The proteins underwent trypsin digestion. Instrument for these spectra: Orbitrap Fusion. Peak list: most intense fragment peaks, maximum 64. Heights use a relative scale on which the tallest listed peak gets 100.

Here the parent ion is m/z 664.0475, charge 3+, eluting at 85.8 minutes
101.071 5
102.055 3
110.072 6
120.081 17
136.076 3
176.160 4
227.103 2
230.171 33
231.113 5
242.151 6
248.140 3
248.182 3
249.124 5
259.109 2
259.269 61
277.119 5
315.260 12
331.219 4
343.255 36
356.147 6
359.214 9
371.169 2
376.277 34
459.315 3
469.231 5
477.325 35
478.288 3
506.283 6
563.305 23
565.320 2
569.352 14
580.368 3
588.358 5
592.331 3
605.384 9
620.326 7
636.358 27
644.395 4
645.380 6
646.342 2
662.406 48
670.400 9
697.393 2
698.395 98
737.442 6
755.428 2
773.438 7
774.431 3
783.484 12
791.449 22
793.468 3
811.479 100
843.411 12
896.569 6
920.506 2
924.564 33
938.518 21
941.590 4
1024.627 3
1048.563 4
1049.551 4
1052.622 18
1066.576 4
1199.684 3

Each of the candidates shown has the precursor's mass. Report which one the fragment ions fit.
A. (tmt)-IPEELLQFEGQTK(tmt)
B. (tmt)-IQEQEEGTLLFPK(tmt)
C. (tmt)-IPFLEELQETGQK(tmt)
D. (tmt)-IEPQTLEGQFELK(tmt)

A, peptide (tmt)-IPEELLQFEGQTK(tmt).

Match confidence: 99%
What each peak is: 101.071 = Imm-Q | 102.055 = Imm-E | 120.081 = Imm-F | 227.103 = int. PE | 230.171 = tag ion | 242.151 = int. LQ | 249.124 = int. FE-28 | 259.109 = int. FE-18 | 277.119 = int. FE | 315.260 = a1 | 343.255 = b1 | 356.147 = int. PEE | 376.277 = y1 | 459.315 = y2-18 | 469.231 = int. PEEL | 477.325 = y2 | 569.352 = b3 | 588.358 = y3-17 | 605.384 = y3 | 644.395 = y4-18 | 645.380 = y4-17 | 662.406 = y4 | 670.400 = a4 | 698.395 = b4 | 773.438 = y5-18 | 783.484 = a5 | 791.449 = y5 | 793.468 = b5-18 | 811.479 = b5 | 896.569 = a6 | 920.506 = y6-18 | 924.564 = b6 | 938.518 = y6 | 1024.627 = a7 | 1048.563 = y7-18 | 1049.551 = y7-17 | 1052.622 = b7 | 1066.576 = y7 | 1199.684 = b8